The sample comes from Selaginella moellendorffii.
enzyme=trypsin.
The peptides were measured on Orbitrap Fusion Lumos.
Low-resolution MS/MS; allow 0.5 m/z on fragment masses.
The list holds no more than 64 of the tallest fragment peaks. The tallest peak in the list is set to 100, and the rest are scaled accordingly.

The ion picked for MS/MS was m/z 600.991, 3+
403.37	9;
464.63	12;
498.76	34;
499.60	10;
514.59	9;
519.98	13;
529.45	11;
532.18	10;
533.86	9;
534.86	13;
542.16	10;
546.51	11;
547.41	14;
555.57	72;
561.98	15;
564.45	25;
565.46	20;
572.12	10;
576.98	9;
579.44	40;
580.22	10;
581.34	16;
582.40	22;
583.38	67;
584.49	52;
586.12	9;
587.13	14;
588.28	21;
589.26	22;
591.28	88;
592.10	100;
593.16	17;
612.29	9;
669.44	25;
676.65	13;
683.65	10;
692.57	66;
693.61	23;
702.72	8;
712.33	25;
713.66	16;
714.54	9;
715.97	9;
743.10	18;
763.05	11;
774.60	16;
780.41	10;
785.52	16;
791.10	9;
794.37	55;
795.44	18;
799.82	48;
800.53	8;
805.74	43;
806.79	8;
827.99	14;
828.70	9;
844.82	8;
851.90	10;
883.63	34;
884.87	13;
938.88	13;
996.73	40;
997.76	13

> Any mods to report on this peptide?
No, none.

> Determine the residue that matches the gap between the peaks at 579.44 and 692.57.
That is a gap of 113.13, so it matches leucine or isoleucine (L/I) (residue mass 113.08).

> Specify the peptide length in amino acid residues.
15 residues long.

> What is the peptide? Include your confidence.
RVDYSFDILLDFLGK [99%]

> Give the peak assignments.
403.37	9 y7^2;
464.63	12 y4;
498.76	34 b8^2;
499.60	10 n/a;
514.59	9 n/a;
519.98	13 n/a;
529.45	11 n/a;
532.18	10 n/a;
533.86	9 n/a;
534.86	13 n/a;
542.16	10 n/a;
546.51	11 n/a;
547.41	14 n/a;
555.57	72 b9^2;
561.98	15 n/a;
564.45	25 n/a;
565.46	20 n/a;
572.12	10 n/a;
576.98	9 n/a;
579.44	40 y5;
580.22	10 n/a;
581.34	16 n/a;
582.40	22 n/a;
583.38	67 n/a;
584.49	52 n/a;
586.12	9 n/a;
587.13	14 n/a;
588.28	21 n/a;
589.26	22 n/a;
591.28	88 y10^2;
592.10	100 n/a;
593.16	17 n/a;
612.29	9 b10^2;
669.44	25 b11^2;
676.65	13 n/a;
683.65	10 n/a;
692.57	66 y6;
693.61	23 y6 isotope;
702.72	8 n/a;
712.33	25 n/a;
713.66	16 n/a;
714.54	9 n/a;
715.97	9 n/a;
743.10	18 b12^2;
763.05	11 n/a;
774.60	16 n/a;
780.41	10 n/a;
785.52	16 n/a;
791.10	9 n/a;
794.37	55 n/a;
795.44	18 n/a;
799.82	48 b13^2;
800.53	8 n/a;
805.74	43 y7;
806.79	8 y7 isotope;
827.99	14 n/a;
828.70	9 n/a;
844.82	8 n/a;
851.90	10 n/a;
883.63	34 b7;
884.87	13 n/a;
938.88	13 n/a;
996.73	40 b8;
997.76	13 b8 isotope

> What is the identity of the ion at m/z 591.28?
For m/z 591.28, the assignment is y10^2: the last 10 residues (FDILLDFLGK), charge 2+.

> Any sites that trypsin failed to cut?
1 left uncut: after R1.